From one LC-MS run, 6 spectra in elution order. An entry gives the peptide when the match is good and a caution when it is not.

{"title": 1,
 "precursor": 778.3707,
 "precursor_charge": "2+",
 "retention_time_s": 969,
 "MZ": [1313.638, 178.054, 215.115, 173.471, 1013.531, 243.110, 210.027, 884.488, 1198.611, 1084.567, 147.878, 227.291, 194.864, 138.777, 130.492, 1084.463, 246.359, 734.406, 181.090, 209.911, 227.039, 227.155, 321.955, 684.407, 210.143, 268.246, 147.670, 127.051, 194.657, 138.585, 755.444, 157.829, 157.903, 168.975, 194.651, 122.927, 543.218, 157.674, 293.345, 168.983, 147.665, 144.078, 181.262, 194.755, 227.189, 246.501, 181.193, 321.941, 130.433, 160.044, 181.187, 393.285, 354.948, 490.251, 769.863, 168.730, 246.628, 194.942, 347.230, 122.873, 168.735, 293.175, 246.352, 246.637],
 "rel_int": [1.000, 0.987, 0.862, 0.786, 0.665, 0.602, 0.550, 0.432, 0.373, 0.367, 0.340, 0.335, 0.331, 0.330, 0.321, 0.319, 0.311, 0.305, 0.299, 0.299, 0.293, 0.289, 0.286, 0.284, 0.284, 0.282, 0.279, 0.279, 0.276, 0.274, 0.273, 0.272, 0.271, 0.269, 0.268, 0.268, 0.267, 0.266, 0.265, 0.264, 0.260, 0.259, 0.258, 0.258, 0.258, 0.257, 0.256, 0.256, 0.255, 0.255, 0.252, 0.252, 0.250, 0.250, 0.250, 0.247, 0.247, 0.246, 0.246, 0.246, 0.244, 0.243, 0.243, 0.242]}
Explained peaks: y3 +TVK (347.230), y6 +SHL (684.407), y7 +A (755.444), y8 +E (884.488), y9 +E (1013.531), y10 +A (1084.567), y11 +N (1198.611), y12 +D (1313.638), b2 +(cam)-NA (243.110), b5 +DNA (543.218), a1 (144.078), a2 (215.115), prec-NH3(2+) (769.863)
Rank 1: (cam)-NADNAEEASHLTVK
Reliability: tentative

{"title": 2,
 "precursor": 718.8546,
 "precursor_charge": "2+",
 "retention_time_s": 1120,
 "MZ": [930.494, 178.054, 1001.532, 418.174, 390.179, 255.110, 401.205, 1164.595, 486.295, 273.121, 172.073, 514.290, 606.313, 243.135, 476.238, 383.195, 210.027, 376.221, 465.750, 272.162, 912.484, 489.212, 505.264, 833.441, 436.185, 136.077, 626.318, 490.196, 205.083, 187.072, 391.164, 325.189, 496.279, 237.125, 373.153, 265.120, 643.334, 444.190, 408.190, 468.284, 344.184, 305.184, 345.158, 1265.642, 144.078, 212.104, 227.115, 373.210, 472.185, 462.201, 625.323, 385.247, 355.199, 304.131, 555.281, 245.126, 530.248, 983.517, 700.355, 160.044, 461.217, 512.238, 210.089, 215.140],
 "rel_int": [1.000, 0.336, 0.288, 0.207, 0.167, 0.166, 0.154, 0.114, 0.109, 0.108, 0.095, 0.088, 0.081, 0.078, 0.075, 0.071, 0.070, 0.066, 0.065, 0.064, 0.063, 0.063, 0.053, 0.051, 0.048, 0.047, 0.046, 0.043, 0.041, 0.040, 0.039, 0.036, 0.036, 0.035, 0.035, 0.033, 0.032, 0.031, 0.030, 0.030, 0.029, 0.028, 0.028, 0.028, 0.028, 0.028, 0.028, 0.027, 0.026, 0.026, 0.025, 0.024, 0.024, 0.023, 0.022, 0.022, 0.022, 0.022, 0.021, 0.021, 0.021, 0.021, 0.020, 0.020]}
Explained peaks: y3 +GTK (305.184), y4 +A (376.221), y5 +E (505.264), y6 +T (606.313), y8 +NL (833.441), y9 +P (930.494), y9(2+) (465.750), y10 +A (1001.532), y11 +Y (1164.595), y12 +T (1265.642), b2 +(cam)-GG (172.073), b3 +T (273.121), b4 +Y (436.185), y9-H2O (912.484), y10-H2O (983.517), b3-H2O (255.110), b4-H2O (418.174), b5-H2O (489.212), a2 (144.078), a3 (245.126), a4 (408.190), int. PN (212.104), int. LT (215.140), int. TY-CO (237.125), int. TY (265.120), int. PNL (325.189), int. LTE (344.184), int. PNLTE (555.281), int. PNLTEA (626.318), imm. Y (136.077)
Rank 1: (cam)-GGTYAPNLTEAGTK
Reliability: tentative

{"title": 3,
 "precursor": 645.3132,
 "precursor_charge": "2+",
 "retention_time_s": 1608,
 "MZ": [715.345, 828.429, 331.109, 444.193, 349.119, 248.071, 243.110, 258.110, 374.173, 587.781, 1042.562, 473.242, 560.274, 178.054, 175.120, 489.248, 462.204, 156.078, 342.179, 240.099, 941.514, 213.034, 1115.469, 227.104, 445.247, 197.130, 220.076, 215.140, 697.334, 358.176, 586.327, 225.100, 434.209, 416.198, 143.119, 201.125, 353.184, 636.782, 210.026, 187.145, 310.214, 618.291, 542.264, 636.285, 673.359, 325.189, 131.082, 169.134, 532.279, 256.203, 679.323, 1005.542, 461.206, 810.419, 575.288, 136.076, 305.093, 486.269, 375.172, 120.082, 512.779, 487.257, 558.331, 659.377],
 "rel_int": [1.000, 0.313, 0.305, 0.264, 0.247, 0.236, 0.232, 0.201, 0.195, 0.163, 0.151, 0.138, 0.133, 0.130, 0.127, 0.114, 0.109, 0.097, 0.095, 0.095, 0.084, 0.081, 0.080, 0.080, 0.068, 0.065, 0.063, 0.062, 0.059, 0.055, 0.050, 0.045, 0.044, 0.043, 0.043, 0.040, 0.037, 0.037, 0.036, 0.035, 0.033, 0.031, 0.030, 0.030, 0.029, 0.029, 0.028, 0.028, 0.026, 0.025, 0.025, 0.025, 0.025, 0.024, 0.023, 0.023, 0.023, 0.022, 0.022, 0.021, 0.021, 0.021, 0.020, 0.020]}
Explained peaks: y1 +H (156.078), y2 +S (243.110), y3 +V (342.179), y4 +F (489.248), y5 +E (618.291), y6 +P (715.345), y6(2+) (358.176), y7 +I (828.429), y8 +I (941.514), y9 +T (1042.562), b2 +SC(cam) (248.071), b3 +T (349.119), b4 +I (462.204), b5 +I (575.288), y2-H2O (225.100), y6-H2O (697.334), y7-H2O (810.419), y9-H2O(2+) (512.779), b3-H2O (331.109), b4-H2O (444.193), a2 (220.076), a4 (434.209), int. TI-CO (187.145), int. TI-H2O (197.130), int. TI (215.140), int. PE (227.104), int. PEF (374.173), int. C(cam)TI (375.172), int. PEFV (473.242), int. IPEF (487.257), int. PEFVS (560.274), imm. F (120.082)
Rank 1: SC(cam)TIIPEFVSH
Reliability: firm

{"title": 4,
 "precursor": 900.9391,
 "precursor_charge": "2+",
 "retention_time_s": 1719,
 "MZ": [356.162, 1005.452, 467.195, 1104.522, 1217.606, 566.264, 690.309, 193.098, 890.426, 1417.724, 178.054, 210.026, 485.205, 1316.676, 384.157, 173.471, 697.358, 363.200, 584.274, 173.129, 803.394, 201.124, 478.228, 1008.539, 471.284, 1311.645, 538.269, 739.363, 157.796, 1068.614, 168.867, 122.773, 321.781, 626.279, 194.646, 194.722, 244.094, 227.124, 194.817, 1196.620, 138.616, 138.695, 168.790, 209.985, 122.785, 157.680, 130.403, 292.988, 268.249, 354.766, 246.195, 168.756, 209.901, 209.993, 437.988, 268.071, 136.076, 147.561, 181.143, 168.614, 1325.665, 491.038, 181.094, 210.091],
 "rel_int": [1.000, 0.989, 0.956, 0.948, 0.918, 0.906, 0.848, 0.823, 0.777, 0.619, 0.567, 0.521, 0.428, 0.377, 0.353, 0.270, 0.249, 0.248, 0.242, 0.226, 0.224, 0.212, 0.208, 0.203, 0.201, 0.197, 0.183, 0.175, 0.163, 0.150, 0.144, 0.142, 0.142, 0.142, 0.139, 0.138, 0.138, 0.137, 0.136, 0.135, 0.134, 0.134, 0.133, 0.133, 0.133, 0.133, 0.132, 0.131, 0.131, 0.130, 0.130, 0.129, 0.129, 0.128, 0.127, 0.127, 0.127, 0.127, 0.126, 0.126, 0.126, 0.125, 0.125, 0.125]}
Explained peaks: y3 +TSR (363.200), y4 +D (478.228), y6 +PD (690.309), y7 +L (803.394), y8 +S (890.426), y9 +D (1005.452), y10 +V (1104.522), y11 +L (1217.606), y12 +V (1316.676), y13 +T (1417.724), b2 +(cam)-YY (384.157), b3 +T (485.205), b4 +V (584.274), b5 +L (697.358), b3-H2O (467.195), b4-H2O (566.264), a1 (193.098), a2 (356.162), int. TV-CO (173.129), int. TV (201.124), imm. Y (136.076)
Rank 1: (cam)-YYTVLVDSLPDDTSR
Reliability: fair

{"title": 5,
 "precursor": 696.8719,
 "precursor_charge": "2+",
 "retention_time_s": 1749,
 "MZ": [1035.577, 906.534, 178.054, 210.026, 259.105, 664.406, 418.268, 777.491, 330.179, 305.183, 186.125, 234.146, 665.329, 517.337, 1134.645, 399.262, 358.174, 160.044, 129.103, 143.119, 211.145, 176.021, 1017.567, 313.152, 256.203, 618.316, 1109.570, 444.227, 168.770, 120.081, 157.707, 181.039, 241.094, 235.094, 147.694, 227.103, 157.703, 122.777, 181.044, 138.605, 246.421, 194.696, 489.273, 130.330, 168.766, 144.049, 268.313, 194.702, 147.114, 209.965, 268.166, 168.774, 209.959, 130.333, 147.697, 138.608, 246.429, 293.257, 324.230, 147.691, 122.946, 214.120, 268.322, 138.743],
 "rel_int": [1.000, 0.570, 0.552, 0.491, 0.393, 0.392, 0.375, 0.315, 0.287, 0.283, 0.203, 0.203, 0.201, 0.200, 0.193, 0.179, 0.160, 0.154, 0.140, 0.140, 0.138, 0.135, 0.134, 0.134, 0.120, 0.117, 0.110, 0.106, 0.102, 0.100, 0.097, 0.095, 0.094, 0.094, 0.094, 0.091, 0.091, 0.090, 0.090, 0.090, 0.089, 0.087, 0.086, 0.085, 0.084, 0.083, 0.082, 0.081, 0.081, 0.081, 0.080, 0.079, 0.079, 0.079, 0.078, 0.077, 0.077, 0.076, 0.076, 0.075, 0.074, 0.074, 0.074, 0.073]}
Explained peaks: y1 +K (147.114), y2 +S (234.146), y3 +A (305.183), y4 +L (418.268), y5 +V (517.337), y6 +F (664.406), y7 +I (777.491), y8 +E (906.534), y9 +E (1035.577), y10 +V (1134.645), b3 +GSN (259.105), b4 +V (358.174), y1-H2O (129.103), y9-H2O (1017.567), b3-H2O (241.094), a4 (330.179), int. NV-CO (186.125), int. NV (214.120), int. EIFV (489.273), imm. F (120.081)
Rank 1: GSNVEEIFVLASK
Reliability: firm

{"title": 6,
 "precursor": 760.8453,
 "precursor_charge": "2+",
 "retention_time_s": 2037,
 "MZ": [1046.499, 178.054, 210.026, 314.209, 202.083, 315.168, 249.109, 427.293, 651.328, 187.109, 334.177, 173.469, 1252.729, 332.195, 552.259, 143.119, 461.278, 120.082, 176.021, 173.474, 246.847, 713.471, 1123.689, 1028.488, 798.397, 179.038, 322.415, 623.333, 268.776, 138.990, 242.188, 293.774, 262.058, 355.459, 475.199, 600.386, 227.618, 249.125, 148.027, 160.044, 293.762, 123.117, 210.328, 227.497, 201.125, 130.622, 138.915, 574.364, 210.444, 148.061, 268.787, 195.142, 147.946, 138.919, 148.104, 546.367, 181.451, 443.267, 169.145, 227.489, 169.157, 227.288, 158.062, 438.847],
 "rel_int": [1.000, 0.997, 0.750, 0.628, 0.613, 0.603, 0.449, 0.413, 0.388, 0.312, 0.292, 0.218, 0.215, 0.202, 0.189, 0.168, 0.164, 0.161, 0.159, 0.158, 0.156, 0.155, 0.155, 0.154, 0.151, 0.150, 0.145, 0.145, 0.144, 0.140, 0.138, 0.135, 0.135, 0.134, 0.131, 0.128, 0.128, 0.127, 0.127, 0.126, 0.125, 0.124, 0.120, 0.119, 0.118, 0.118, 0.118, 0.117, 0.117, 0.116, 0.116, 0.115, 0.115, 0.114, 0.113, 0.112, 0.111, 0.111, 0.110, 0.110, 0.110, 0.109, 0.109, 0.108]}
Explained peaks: y1 +E (148.061), y2 +T (249.109), y9 (1046.499), b2 +SN (202.083), b3 +L (315.168), b4 +C(cam) (475.199), y9-H2O (1028.488), int. PPWGN (552.259), int. PPWGNV (651.328), imm. F (120.082)
Rank 1: SNLC(cam)PPWGNVFTE
Reliability: fair

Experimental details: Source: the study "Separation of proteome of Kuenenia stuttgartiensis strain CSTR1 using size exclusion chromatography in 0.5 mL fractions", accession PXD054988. Organism of origin: Candidatus Kuenenia stuttgartensis. Cell extract of the anammox bacterium Kuenenia stuttgartiensis strain CSTR1 was separated by size exclusion chromatography into 0.5 mL fractions. Each fraction and the crude extract were analysed by shotgun proteomics to map protein elution profiles. Protease used: trypsin. The measurements used Orbitrap Fusion as the mass spectrometer and HCD for fragmentation.